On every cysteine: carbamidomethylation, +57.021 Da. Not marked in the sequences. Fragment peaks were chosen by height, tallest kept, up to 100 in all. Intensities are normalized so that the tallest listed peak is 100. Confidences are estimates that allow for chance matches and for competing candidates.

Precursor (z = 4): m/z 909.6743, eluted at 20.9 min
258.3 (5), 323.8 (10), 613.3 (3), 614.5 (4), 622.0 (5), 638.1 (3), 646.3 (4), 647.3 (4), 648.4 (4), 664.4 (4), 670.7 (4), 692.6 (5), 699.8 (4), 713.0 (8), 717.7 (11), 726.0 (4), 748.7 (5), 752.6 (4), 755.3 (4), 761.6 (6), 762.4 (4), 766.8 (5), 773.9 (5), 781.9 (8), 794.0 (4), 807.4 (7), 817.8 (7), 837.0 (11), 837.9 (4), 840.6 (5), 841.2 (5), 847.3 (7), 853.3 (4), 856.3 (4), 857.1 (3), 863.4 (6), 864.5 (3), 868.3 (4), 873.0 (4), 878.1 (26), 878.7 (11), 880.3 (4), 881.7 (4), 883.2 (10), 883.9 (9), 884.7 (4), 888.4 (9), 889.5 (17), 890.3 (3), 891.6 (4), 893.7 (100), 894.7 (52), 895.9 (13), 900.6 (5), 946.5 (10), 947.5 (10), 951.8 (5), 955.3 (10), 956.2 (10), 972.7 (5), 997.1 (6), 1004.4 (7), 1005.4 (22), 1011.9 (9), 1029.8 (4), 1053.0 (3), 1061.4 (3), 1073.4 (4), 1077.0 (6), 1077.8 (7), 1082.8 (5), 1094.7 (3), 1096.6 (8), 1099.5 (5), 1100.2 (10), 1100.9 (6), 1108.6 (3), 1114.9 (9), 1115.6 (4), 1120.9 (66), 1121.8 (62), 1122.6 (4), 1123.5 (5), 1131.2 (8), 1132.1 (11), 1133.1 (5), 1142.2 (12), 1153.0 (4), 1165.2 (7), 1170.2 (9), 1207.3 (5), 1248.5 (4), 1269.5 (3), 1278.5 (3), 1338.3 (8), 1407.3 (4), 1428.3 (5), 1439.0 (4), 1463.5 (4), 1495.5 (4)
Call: DVMQNHLLQM[Dioxidation]LCLVAM[Oxidation]EKPASTNSDDVRDEK
Confidence in the match: 0.25
Could also be: DVM[Dioxidation]QNHLLQMLCLVAM[Oxidation]EKPASTNSDDVRDEK (0.10)
Positional isomers that this scan does not fully resolve.
Peak annotations (top candidate):
m/z 323.8: y5++
m/z 646.3: y5
m/z 717.7: y13++
m/z 837.0: y15-H2O++
m/z 895.9: y23+++
m/z 955.3: y17++
m/z 1120.9: b29+++
m/z 1132.1: y20-H2O++

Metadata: Sampled organism(s): Homo sapiens. Conditions of this sample: strain: HEK293T; material: Flag-immunopurified G6PD from cells; genotype: G6PD site-specific acetyl-lysine K408; extract: in-gel trypsin digest of G6PD band. Protein digestion was performed with trypsin. Acquired on LTQ Orbitrap with CID. Fragment m/z values are accurate only to about 0.5.